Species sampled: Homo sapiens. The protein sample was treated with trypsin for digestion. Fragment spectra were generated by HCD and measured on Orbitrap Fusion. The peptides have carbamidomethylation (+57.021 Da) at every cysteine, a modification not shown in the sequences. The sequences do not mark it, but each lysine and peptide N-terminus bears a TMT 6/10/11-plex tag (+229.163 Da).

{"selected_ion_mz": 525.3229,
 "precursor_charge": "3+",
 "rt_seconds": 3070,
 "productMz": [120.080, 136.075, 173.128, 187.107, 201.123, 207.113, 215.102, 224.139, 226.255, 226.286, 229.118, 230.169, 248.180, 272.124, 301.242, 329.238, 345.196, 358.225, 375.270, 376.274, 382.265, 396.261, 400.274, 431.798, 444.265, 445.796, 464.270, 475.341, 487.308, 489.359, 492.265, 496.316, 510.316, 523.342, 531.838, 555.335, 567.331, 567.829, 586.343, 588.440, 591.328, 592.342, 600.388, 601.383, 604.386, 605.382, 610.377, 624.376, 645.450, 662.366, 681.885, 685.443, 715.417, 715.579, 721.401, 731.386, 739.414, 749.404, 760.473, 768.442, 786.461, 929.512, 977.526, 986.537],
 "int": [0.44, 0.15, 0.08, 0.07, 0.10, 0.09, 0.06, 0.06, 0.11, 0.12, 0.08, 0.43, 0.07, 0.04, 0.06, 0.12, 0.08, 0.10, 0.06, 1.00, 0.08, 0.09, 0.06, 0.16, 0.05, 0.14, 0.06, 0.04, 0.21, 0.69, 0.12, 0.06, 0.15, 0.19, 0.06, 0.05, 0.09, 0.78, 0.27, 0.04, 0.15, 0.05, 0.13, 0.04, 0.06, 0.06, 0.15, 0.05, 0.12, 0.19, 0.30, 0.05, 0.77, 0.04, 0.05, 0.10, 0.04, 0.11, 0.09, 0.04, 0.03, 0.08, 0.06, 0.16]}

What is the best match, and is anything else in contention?
1. VASLDVDGVIK	firm

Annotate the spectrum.
376.274 (y1+); 489.359 (y2+); 645.450 (y4+); 760.473 (y5+); 329.238 (b1+); 400.274 (b2+); 487.308 (b3+); 600.388 (b4+); 715.417 (b5+); 929.512 (b7+); 986.537 (b8+); 382.265 (b2-H2O+); 301.242 (a1+); 272.124 (int(VDG)); 230.169 (intact tag)

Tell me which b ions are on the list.
b1, b2, b3, b4, b5, b7 and b8.

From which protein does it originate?
WD repeat-containing protein 91 (WDR91, A4D1P6), residues 423 to 433.

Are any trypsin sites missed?
Zero missed sites.

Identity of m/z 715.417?
At m/z 715.417: b5+, corresponding to the first 5 residues (VASLD), charge 1+.